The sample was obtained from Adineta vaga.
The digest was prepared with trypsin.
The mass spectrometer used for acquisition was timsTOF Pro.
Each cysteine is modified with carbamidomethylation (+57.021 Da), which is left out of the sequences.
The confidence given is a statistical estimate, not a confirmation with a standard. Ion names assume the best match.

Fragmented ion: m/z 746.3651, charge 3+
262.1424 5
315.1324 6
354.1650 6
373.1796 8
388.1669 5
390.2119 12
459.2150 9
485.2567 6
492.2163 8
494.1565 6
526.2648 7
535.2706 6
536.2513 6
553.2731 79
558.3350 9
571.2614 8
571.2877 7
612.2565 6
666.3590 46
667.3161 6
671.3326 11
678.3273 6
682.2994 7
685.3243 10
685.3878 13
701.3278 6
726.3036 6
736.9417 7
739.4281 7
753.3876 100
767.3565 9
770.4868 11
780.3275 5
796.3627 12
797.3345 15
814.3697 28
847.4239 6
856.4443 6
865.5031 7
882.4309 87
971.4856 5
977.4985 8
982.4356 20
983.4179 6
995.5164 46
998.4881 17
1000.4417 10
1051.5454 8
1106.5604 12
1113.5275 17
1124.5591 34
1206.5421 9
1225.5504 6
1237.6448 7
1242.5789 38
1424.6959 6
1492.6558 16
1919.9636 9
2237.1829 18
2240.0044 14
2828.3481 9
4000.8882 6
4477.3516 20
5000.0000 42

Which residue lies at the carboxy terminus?
Arginine, i.e. R.

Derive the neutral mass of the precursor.
Taking the proton mass 1.00728 off the m/z and then multiplying by 3 gives 2236.073 Da.

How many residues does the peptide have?
A total of 20 residues.

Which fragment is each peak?
internal ANE (315.1324), y3-NH3 (373.1796), y3 (390.2119), y4-H2O (535.2706), y4-NH3 (536.2513), y4 (553.2731), b7 (571.2877), y5 (666.3590), b8-H2O (667.3161), b8 (685.3243), y6 (753.3876), b9-H2O (796.3627), b9-NH3 (797.3345), b9 (814.3697), y7 (882.4309), y8-H2O (977.4985), b10-H2O (982.4356), b10-NH3 (983.4179), y8 (995.5164), b10 (1000.4417), y9-H2O (1106.5604), b11 (1113.5275), y9 (1124.5591), b12-NH3 (1225.5504), y10 (1237.6448), b12 (1242.5789)

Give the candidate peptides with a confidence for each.
SNGGALANEWLELESLYQSR (confidence 0.99)

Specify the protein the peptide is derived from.
26S proteasome non-ATPase regulatory subunit 13 (JYZ213_LOCUS15892, A0A814GPS1, Adineta steineri), residues 48 to 67 (other genes whose proteins hold it: 8).